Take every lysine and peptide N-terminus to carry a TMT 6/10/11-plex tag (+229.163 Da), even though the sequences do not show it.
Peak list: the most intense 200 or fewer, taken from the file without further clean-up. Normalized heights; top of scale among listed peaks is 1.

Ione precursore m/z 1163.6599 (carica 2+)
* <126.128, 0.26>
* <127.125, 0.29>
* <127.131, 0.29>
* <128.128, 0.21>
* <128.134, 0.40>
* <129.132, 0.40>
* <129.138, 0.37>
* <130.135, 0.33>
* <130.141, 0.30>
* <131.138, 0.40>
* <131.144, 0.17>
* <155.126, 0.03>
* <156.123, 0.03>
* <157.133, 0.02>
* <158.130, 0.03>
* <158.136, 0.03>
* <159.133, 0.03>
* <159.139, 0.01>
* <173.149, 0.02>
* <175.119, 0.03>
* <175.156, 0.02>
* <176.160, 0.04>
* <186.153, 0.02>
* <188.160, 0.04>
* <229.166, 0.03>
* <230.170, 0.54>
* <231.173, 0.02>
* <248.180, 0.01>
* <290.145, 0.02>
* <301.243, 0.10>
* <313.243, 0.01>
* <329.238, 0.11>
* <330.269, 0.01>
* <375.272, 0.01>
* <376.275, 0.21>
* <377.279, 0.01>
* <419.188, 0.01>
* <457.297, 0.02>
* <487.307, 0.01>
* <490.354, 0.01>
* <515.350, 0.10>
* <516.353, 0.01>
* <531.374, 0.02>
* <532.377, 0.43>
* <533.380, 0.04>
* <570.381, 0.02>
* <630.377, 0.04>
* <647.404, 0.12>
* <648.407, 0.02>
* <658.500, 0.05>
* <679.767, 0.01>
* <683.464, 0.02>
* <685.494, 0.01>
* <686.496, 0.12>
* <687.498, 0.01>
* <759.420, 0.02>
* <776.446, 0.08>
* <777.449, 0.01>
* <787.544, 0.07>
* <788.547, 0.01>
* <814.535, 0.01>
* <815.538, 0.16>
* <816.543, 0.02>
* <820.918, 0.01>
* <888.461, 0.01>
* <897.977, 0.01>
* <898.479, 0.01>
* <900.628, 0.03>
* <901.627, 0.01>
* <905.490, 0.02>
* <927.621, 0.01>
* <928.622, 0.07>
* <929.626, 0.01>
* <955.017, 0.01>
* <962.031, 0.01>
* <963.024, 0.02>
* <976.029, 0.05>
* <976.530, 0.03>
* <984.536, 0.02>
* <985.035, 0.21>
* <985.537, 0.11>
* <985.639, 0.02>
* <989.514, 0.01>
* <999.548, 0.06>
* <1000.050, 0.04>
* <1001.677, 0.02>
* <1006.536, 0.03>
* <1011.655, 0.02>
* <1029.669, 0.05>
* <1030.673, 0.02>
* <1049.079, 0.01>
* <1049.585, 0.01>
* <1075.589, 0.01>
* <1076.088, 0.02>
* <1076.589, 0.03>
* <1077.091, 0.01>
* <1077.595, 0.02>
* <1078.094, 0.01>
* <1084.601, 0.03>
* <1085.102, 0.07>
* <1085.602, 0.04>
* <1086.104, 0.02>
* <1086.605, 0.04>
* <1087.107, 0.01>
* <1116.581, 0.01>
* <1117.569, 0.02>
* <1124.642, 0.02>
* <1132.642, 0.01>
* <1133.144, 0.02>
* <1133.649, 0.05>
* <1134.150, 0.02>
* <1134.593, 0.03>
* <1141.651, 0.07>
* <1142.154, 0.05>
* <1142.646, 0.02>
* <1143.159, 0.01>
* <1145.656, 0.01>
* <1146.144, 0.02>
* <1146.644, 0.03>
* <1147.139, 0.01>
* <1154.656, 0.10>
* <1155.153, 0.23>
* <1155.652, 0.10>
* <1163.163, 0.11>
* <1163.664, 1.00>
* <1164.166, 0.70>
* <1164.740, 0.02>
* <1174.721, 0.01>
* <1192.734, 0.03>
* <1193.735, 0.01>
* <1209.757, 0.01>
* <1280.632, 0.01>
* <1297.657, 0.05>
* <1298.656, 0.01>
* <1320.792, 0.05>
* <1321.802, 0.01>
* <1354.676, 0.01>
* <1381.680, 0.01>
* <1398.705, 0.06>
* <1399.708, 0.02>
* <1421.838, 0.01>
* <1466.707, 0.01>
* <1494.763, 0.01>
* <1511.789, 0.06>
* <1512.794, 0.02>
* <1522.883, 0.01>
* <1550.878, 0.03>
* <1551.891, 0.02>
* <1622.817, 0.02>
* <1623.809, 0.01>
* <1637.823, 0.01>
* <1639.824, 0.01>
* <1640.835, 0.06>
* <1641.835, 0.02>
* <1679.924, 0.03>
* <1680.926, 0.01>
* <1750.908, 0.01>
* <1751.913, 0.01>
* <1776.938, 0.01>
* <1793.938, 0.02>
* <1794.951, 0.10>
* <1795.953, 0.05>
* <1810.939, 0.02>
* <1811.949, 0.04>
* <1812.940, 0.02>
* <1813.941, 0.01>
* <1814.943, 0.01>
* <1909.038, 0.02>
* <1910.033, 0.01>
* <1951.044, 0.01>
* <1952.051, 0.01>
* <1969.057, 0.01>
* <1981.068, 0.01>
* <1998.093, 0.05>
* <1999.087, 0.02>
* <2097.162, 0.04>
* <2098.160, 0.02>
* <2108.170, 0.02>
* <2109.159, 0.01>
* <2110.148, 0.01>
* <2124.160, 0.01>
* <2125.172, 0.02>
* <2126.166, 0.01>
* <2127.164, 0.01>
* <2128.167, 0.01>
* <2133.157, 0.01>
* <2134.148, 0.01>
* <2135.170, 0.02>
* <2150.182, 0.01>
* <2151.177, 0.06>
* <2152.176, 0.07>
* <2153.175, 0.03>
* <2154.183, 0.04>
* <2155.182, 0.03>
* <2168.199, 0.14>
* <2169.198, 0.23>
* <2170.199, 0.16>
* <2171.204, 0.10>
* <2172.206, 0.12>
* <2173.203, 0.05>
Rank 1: VKELTYQTEEDRK
Conf.: 99%
Calculated monoisotopic mass: 2325.3149 Da; Share of listed intensity explained: 74%; Bond coverage: 12 of 12; Residues whose order the peaks leave open: none
Identified fragments:
  126.128 reporter ion
  127.125 reporter ion
  127.131 reporter ion
  128.128 reporter ion
  128.134 reporter ion
  129.132 reporter ion
  129.138 reporter ion
  130.135 reporter ion
  130.141 reporter ion
  131.138 reporter ion
  131.144 reporter ion
  230.170 tag ion
  231.173 tag ion iso1
  301.243 a1
  329.238 b1
  376.275 y1
  377.279 y1 iso1
  487.307 internal-KE
  515.350 y2-NH3
  516.353 y2-NH3 iso1
  532.377 y2
  533.380 y2 iso1
  630.377 y3-NH3
  647.404 y3
  648.407 y3 iso1
  658.500 a2
  686.496 b2
  687.498 b2 iso1
  759.420 y4-NH3
  776.446 y4
  777.449 y4 iso1
  787.544 a3
  788.547 a3 iso1
  815.538 b3
  816.543 b3 iso1
  820.918 y11(2+)
  888.461 y5-NH3
  897.977 b11(2+)
  898.479 b11(2+) iso1
  900.628 a4
  901.627 a4 iso1
  905.490 y5
  928.622 b4
  929.626 b4 iso1
  976.029 b12(2+)
  976.530 b12(2+) iso1
  989.514 y6-NH3
  999.548 y12(2+)
  1000.050 y12(2+) iso1
  1001.677 a5
  1006.536 y6
  1011.655 b5-H2O
  1029.669 b5
  1030.673 b5 iso1
  1116.581 y7-H2O
  1117.569 y7-NH3
  1134.593 y7
  1154.656 precursor-H2O(2+)
  1155.153 precursor-NH3(2+)
  1155.652 precursor-NH3(2+) iso1
  1163.664 precursor(2+)
  1164.166 precursor(2+) iso1
  1164.740 a6
  1174.721 b6-H2O
  1192.734 b6
  1193.735 b6 iso1
  1280.632 y8-NH3
  1297.657 y8
  1298.656 y8 iso1
  1320.792 b7
  1321.802 b7 iso1
  1381.680 y9-NH3
  1398.705 y9
  1399.708 y9 iso1
  1421.838 b8
  1494.763 y10-NH3
  1511.789 y10
  1512.794 y10 iso1
  1522.883 a9
  1550.878 b9
  1551.891 b9 iso1
  1622.817 y11-H2O
  1623.809 y11-H2O iso1
  1640.835 y11
  1641.835 y11 iso1
  1679.924 b10
  1680.926 b10 iso1
  1776.938 b11-H2O
  1794.951 b11
  1795.953 b11 iso1
  1951.044 b12
  1952.051 b12 iso1
  1981.068 y12-NH3
  1998.093 y12
  1999.087 y12 iso1

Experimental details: The sample analysed here came from Equus caballus. The study asks which muscle proteins and pathways underlie susceptibility to recurrent exertional rhabdomyolysis in Thoroughbred racehorses. Gluteus medius biopsies from race-trained mares taken after exercise were compared between healthy controls and RER-susceptible horses (between episodes) by TMT-labelled quantitative proteomics; dantrolene-treated susceptible horses were studied by RNA-seq. The single deposited run is a merged TMT11 multiplex containing all samples. Snap-frozen gluteus medius lysed in RIPA with protease inhibitors, FASP trypsin digestion, TMT11 labelling, fractionation, 125 min PepMap RSLC nanoLC, Q Exactive HF-X, top-20 HCD (120k MS1, 45k MS2). Sample details: strain: Thoroughbred; material: gluteus medius muscle; mixed groups: 5 RER-susceptible and 5 control horses in one TMT11 multiplex. Digested with trypsin.